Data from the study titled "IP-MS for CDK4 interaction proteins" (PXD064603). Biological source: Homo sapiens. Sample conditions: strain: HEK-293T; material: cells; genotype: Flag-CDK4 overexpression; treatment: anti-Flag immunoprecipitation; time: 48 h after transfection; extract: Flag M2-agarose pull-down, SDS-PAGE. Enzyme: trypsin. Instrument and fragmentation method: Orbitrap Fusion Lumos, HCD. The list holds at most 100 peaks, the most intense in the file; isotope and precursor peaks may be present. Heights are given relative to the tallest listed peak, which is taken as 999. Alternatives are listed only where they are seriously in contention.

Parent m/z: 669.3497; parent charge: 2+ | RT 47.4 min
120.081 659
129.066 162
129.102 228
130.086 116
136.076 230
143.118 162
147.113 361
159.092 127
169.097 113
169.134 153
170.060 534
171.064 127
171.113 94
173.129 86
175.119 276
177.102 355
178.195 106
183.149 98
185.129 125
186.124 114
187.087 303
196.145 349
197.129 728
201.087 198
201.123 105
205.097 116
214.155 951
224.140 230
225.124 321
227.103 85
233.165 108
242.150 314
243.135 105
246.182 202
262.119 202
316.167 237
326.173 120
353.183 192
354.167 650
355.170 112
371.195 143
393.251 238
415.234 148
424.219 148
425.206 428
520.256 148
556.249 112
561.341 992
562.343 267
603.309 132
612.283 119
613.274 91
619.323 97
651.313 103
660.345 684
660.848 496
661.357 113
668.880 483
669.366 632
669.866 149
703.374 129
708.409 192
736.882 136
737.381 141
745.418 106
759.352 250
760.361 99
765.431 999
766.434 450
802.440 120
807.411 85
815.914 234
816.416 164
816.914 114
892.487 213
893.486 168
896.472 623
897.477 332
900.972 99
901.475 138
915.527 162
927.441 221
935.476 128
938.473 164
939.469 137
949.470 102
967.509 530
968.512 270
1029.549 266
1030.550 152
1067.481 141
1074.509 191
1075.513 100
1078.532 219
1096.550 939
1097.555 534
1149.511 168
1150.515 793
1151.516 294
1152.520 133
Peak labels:
y1 +K	147.113
y2 +V	246.182
y3 +F	393.251
y5 +PA	561.341
y6 +F	708.409
y7 +G	765.431
y8 +M	896.472
y9 +A	967.509
y10 +E	1096.550
b2 +QI	242.150
b3 +E	371.195
y1-18	129.102
y1-17	130.086
y10-18	1078.532
b2-18	224.140
b2-17	225.124
b3-18	353.183
b3-17	354.167
b4-18	424.219
b4-17	425.206
b5-17	556.249
b6-18	612.283
b7-18	759.352
b9-18	927.441
b10-18	1074.509
a2	214.155
precursor-18^2+	660.345
internal PA	169.097
internal GF-28	177.102
internal EA	201.087
internal GF	205.097
internal IE	243.135
internal FPA	316.167
internal PAFV	415.234
Imm-F	120.081
b3-17 M+1	355.170
y5 M+1	562.343
precursor-18^2+ M+1	660.848
b7-18 M+1	760.361
y7 M+1	766.434
y8 M+1	897.477
y9 M+1	968.512
b10-18 M+1	1075.513
y10 M+1	1097.555
Possible sequences:
- QIEAMGFPAFVK 0.99
Chemical formula: C63H96N14O16S
Calculated mass: 1336.6849 Da
Precursor error: -0.1 ppm
Intensity explained: 58%
Bond coverage: 9 of 11
Source protein: Copper-transporting ATPase 1 (ATP7A, Q04656)
Organism: Homo sapiens
Residues whose order the peaks leave open: Q1-I2, P8-A9